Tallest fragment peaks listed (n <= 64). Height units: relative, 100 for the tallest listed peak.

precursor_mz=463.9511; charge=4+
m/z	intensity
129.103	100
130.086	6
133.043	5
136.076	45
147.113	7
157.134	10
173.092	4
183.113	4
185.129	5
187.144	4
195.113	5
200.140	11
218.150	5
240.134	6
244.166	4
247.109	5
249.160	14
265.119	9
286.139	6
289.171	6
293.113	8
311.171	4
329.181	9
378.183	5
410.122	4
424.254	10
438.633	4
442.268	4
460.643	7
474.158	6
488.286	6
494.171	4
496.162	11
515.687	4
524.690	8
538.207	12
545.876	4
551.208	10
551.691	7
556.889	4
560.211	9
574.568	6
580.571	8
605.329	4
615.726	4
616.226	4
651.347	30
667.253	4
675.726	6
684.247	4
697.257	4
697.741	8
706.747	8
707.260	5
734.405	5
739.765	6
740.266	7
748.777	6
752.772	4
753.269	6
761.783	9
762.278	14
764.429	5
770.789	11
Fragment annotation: 147.113 y_1 | 218.150 y_2 | 378.183 y_3 | 538.207 y_4 | 667.253 y_5 | 524.690 y_8^2+ | 560.211 y_9^2+ | 770.789 y_12^2+ | 556.889 y_13^3+ | 580.571 y_14^3+ | 185.129 b_2 | 442.268 b_4 | 605.329 b_5 | 129.103 y_1-18 | 130.086 y_1-17 | 200.140 y_2-18 | 515.687 y_8-18^2+ | 551.208 y_9-18^2+ | 551.691 y_9-17^2+ | 615.726 y_10-18^2+ | 616.226 y_10-17^2+ | 697.257 y_11-18^2+ | 697.741 y_11-17^2+ | 761.783 y_12-18^2+ | 762.278 y_12-17^2+ | 424.254 b_4-18 | 157.134 a_2 | 311.171 internal AKE-18 | 329.181 internal AKE | 410.122 internal LE[Cation:Ca]E | 133.043 immonium C(cam) | 136.076 immonium Y
Shortlist:
1) LAKEYEATLEEC[Carbamidomethyl]C[Carbamidomethyl]AK with a calcium ion in place of two protons (+37.947 Da); the site is not settled (90%)
Protein: Albumin (ALB, P02769) | Location: 372-386 | Species: Bos taurus | Observed mass: 1851.775 Da

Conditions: The sample analysed here came from Bos taurus. Conditions of this sample: material: commercial serum albumin preparation; commercial source: Merck-Sigma; extract: reduced, carbamidomethylated, trypsin digest. Digestion: trypsin. Instrument: Q Exactive (fragmentation by HCD).